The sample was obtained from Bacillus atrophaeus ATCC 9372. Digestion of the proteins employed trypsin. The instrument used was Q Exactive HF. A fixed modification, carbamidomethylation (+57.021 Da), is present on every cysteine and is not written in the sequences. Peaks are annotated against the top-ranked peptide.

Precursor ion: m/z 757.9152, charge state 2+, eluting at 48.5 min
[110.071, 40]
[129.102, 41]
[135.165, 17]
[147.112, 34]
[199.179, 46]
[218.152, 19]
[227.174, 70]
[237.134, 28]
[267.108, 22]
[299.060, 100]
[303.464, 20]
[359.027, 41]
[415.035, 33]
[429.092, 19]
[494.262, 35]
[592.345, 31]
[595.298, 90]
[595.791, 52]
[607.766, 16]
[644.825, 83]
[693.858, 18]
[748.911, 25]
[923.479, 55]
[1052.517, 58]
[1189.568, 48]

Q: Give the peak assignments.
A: 147.112 (y1+ +K), 218.152 (y2+ +A), 494.262 (y4+ +EF), 923.479 (y8+), 1052.517 (y9+ +E), 1189.568 (y10+ +H), 595.298 (y10++), 644.825 (y11++ +V), 227.174 (b2+ +LI), 592.345 (b5+ +VHE), 129.102 (y1-H2O+), 199.179 (a2+), 748.911 (precursor-H2O++), 237.134 (internal VH), 267.108 (internal HE), 110.071 (immonium H)

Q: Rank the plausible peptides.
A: LIVHESVKDEFAK - 99%